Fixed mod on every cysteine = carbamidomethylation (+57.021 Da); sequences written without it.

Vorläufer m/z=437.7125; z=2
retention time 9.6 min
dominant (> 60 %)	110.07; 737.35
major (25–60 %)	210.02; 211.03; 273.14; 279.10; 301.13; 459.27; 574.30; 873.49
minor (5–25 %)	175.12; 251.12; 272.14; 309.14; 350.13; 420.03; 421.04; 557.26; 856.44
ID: HYDAVNR 0.99
Modifications: none
Formula: C37H55N13O12
Theoretical neutral mass: 873.4093 Da
Precursor error: +1.3 ppm
Observed mass: 873.410 Da
Fragment annotation:
* 110.07 = immonium H
* 175.12 = y1
* 272.14 = y2-NH3
* 273.14 = a2
* 279.10 = int YD
* 301.13 = b2
* 350.13 = int YDA
* 459.27 = y4
* 557.26 = y5-NH3
* 574.30 = y5
* 737.35 = y6

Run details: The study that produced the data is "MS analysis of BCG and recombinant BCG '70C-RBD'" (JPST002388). Recorded for this sample: organism: Mycobacterium bovis BCG; medium: Sauton medium; extract: SDS-PAGE gel band, in-gel trypsin digest. For digestion, trypsin was used. The mass spectrometer used for acquisition was TripleTOF 5600.